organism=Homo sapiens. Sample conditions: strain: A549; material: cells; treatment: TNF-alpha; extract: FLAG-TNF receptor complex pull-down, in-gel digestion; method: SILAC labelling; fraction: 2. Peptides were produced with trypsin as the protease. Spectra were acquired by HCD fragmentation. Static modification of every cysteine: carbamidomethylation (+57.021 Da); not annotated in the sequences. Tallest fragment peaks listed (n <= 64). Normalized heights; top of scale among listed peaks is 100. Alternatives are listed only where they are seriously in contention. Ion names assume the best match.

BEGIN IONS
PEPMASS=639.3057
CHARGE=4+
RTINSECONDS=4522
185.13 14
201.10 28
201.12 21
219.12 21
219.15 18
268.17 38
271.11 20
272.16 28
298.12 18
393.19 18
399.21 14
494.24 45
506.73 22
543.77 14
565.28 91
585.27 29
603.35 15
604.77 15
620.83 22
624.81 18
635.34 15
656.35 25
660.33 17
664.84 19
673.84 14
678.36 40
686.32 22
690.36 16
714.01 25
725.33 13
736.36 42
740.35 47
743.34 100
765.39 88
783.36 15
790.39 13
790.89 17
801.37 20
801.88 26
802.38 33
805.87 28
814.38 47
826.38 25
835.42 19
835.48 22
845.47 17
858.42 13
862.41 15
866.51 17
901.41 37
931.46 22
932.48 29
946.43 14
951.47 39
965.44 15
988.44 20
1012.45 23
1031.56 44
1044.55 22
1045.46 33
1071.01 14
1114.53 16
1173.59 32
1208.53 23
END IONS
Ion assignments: 743.34: y7; 814.38: y8; 494.24: b4-H2O; 901.41: y9; 1045.46: y11; 585.27: y5; 201.10: a1; 714.01: y21 3+; 1208.53: y12; 686.32: y6; 988.44: y10; 664.84: b12-H2O 2+; 298.12: b2-H2O; 604.77: y12 2+; 965.44: y19 2+; 673.84: b12 2+; 399.21: y3; 543.77: b10-H2O 2+; 725.33: y7-H2O
Assignment: [Acetyl]-WSVPLGHVDAIEYGSSAGTGEHSR
Confidence: 90%
Elemental formula: C111H164N32O38 | Calculated monoisotopic mass: 2553.1884 Da | Mass error: +2.1 ppm | Intensity explained: 31% | From protein: Rho guanine nucleotide exchange factor 10 (ARHGEF10, O15013) | Residues: 698-721 | Measured neutral mass: 2553.194 Da | Order taken from the database: W1-V3, P4-L5, G6-E12, G20-E21, H22-R24